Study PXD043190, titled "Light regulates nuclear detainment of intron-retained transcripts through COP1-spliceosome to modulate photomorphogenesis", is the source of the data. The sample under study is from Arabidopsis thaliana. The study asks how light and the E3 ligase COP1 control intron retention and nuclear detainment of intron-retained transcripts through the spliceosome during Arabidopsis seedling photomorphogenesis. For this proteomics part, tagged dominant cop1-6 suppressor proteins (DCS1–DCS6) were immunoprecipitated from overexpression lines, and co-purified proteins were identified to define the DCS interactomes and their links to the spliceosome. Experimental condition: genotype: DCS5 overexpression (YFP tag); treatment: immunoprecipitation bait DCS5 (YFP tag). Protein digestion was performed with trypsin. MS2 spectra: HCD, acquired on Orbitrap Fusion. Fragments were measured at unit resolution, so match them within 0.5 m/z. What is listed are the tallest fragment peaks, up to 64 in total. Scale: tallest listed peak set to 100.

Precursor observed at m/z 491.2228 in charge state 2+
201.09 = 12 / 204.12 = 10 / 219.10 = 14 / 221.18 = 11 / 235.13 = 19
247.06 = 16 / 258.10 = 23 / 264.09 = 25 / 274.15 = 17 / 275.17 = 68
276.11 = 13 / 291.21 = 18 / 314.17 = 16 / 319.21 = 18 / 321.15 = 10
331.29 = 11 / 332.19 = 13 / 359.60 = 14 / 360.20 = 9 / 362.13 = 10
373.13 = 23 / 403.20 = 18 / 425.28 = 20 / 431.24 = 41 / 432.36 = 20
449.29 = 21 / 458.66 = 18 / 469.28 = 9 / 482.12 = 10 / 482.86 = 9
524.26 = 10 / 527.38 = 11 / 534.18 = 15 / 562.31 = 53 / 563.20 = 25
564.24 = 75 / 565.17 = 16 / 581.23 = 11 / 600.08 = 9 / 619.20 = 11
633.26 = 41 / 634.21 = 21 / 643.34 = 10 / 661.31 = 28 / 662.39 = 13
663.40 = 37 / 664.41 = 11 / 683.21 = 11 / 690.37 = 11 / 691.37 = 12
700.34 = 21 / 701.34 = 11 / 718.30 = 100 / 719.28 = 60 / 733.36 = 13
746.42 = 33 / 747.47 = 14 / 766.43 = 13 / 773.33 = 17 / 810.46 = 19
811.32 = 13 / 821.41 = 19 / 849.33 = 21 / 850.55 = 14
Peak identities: y(2) +MN 264.09, y(3) +G 321.15, b(2) +HH 275.17, b(3) +G 332.19, b(4) +V 431.24, b(5) +M 562.31, b(6) +V 661.31, b(7) +G 718.30, b(8) +M 849.33, b(3)-18 314.17, b(6)-18 643.34, b(7)-18 700.34, a(2) or y(2)-17 247.06, y(4)-17 or a(4) 403.20, parent-18(2+) 482.12, b(5) 13C 563.20, b(6) 13C 662.39, b(7)-18 13C 701.34, b(7) 13C 719.28
ID: HHGVMVGMN - near certain, 99%
Modified residues: none; Formula: C40H64N14O11S2; Share of listed intensity explained: 42%